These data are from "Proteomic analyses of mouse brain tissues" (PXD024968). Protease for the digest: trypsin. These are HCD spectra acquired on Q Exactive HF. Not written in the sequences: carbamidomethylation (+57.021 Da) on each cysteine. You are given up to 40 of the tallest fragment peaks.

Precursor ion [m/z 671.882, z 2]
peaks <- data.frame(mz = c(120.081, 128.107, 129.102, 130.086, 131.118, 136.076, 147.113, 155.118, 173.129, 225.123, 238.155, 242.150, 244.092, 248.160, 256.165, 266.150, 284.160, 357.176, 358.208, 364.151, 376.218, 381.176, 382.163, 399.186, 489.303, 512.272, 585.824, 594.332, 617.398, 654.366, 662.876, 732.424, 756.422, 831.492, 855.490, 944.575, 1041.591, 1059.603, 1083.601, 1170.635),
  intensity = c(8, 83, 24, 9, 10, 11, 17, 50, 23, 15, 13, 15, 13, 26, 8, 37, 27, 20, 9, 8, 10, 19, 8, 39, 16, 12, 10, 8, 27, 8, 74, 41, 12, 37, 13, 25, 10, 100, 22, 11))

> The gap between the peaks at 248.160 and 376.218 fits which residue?
They sit 128.058 apart, and that matches glutamine (Q) (residue mass 128.059).

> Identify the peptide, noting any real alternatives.
[Acetyl]-LQDLVDKLQTK (0.85)

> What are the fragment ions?
128.11 a1, 129.10 y1-H2O, 130.09 y1-NH3, 147.11 y1, 242.15 internal-LQ, 244.09 internal-QD, 248.16 y2, 256.17 a2, 266.15 b2-H2O, 284.16 b2, 357.18 internal-QDL, 358.21 y3-H2O, 376.22 y3, 381.18 b3-H2O, 382.16 b3-NH3, 399.19 b3, 489.30 y4, 512.27 b4, 585.82 y10-NH3++, 594.33 y10++, 617.40 y5, 662.88 p-H2O++, 732.42 y6, 831.49 y7, 944.58 y8, 1041.59 y9-H2O, 1059.60 y9, 1170.64 y10-NH3